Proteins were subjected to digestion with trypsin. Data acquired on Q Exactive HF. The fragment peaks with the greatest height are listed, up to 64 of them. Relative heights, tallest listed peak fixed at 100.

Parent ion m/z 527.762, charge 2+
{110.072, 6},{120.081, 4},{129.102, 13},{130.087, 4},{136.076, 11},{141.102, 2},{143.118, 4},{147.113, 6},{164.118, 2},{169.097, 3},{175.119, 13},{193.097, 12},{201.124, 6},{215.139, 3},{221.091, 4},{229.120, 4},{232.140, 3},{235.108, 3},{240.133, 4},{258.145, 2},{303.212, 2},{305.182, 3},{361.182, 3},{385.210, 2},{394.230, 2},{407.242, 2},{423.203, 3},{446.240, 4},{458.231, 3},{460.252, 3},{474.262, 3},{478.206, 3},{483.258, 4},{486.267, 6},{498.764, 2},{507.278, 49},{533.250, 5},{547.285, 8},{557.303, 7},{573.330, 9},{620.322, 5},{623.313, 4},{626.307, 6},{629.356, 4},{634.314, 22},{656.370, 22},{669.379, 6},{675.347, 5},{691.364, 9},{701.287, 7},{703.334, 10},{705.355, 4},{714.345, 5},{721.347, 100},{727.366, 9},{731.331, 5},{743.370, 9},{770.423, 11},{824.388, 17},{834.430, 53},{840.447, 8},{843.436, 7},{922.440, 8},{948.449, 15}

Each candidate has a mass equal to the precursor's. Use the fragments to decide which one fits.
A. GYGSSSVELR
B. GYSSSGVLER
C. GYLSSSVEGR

C, which is GYLSSSVEGR. Number of matched b and y ions: 3 for A, 4 for B and 9 for C.

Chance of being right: 99%
Identified fragments: 136.076 is imm Y, 175.119 is y1, 193.097 is a2, 201.124 is LS internal, 221.091 is b2, 229.120 is VE internal, 232.140 is y2, 361.182 is y3, 460.252 is y4, 547.285 is y5, 634.314 is y6, 703.334 is y7-H2O, 721.347 is y7, 834.430 is y8